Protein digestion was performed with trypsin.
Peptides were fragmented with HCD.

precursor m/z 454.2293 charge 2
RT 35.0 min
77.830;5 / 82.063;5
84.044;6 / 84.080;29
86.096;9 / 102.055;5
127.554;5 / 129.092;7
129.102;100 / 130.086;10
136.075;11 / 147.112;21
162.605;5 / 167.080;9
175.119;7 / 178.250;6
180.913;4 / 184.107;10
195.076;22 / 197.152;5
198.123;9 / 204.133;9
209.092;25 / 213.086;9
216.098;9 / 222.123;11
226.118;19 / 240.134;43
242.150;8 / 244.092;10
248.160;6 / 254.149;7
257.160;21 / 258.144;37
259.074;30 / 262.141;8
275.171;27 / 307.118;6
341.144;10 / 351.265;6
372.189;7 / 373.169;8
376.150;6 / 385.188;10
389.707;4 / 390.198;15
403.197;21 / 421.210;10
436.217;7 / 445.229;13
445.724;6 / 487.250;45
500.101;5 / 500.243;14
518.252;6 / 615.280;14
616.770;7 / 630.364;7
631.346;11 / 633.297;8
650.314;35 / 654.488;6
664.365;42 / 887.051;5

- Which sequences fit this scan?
  EKYPDQK
Est. probability: 99%

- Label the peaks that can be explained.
  129.102  y1-H2O
487.250  y4
240.134  b2-H2O
258.144  b2
650.314  y5
84.080  immonium K-NH3
275.171  y2
147.112  y1
403.197  b3-H2O
257.160  y2-H2O
390.198  y3
615.280  b5-H2O
445.229  precursor-H2O²⁺
136.075  immonium Y
421.210  b3
130.086  y1-NH3
341.144  int PDQ
373.169  y3-NH3
372.189  y3-H2O
84.044  immonium E-H2O
376.150  int YPD
102.055  a1
389.707  y6²⁺

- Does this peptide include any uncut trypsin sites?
  Yes; the enzyme missed 1, after K2.

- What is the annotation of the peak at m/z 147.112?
  What appears at m/z 147.112 is y1, namely the last residue (K), charge 1+.

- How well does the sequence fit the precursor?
  The error is -0.7 ppm relative to the theoretical m/z of 454.2296.